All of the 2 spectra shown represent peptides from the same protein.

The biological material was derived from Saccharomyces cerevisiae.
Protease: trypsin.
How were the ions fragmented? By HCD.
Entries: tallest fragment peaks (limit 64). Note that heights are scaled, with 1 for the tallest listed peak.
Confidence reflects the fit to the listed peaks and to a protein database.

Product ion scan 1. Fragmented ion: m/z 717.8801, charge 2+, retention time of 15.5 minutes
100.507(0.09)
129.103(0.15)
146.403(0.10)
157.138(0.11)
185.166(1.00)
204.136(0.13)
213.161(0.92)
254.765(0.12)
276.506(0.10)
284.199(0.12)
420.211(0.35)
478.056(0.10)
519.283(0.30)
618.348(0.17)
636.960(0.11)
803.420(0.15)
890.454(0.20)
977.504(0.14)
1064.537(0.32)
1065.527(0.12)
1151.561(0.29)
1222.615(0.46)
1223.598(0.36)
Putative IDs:
* VLASSSSNAVVSEGK (prob. 99%)
Fragment assignments:
100.507(0.09) = ?
129.103(0.15) = y1-H2O
146.403(0.10) = ?
157.138(0.11) = ?
185.166(1.00) = a2
204.136(0.13) = y2
213.161(0.92) = b2
254.765(0.12) = ?
276.506(0.10) = ?
284.199(0.12) = b3
420.211(0.35) = y4
478.056(0.10) = ?
519.283(0.30) = y5
618.348(0.17) = y6
636.960(0.11) = ?
803.420(0.15) = y8
890.454(0.20) = y9
977.504(0.14) = y10
1064.537(0.32) = y11
1065.527(0.12) = ?
1151.561(0.29) = y12
1222.615(0.46) = y13
1223.598(0.36) = ?

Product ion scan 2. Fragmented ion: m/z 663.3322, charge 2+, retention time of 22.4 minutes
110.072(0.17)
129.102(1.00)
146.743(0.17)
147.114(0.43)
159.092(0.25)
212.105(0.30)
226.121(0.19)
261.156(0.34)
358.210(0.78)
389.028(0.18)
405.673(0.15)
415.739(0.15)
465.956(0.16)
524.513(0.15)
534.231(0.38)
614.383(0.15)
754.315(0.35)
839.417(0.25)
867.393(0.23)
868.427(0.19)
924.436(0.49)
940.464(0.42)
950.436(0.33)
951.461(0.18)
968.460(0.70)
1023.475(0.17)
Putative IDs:
* FRDDYGITPNK (prob. 99%)
Fragment assignments:
110.072(0.17) = ?
129.102(1.00) = y1-H2O
146.743(0.17) = ?
147.114(0.43) = y1
159.092(0.25) = ?
212.105(0.30) = ?
226.121(0.19) = ?
261.156(0.34) = y2
358.210(0.78) = y3
389.028(0.18) = ?
405.673(0.15) = ?
415.739(0.15) = ?
465.956(0.16) = ?
524.513(0.15) = ?
534.231(0.38) = b4
614.383(0.15) = ?
754.315(0.35) = b6
839.417(0.25) = ?
867.393(0.23) = b7
868.427(0.19) = ?
924.436(0.49) = ?
940.464(0.42) = ?
950.436(0.33) = b8-H2O
951.461(0.18) = ?
968.460(0.70) = b8
1023.475(0.17) = ?

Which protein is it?
Mitochondrial 15S rRNA processing factor CCM1 (CCM1, P48237).

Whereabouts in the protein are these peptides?
FRDDYGITPNK (310-320), VLASSSSNAVVSEGK (401-415).

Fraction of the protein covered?
Residues covered: 26; residues in the protein: 864; coverage: 3%.